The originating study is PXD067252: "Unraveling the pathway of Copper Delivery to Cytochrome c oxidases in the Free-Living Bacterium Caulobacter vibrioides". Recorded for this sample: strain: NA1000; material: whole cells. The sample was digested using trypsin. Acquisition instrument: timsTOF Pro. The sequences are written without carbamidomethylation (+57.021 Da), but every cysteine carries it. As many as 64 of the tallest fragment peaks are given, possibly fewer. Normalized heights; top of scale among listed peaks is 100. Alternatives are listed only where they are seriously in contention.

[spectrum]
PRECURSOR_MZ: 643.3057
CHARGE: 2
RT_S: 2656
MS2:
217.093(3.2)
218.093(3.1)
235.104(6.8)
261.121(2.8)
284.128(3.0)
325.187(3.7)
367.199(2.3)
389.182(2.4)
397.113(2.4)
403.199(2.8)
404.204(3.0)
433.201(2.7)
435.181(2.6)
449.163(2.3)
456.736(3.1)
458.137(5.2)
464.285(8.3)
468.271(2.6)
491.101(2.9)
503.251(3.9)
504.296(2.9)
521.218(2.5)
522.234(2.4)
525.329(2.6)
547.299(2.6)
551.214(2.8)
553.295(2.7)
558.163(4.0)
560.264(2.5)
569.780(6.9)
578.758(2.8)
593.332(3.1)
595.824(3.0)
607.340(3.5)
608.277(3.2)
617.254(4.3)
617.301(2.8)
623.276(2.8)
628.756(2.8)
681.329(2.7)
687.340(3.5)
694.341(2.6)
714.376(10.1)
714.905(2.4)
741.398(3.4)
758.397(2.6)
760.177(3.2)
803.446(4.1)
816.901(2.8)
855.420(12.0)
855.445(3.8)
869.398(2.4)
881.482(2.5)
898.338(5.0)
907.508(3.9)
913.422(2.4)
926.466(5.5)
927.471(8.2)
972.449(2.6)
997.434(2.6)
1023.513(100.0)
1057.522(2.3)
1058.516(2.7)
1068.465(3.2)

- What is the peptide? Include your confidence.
  FDPADFEGFLK
Confidence: almost certain
Alternative assignments: nothing close

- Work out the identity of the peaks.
  464.29  y4+
593.33  y5+
855.42  y7+
926.47  y8+
1023.51  y9+
569.78  y10++
503.25  y9-H2O++
235.10  a2+
617.25  int PADFEG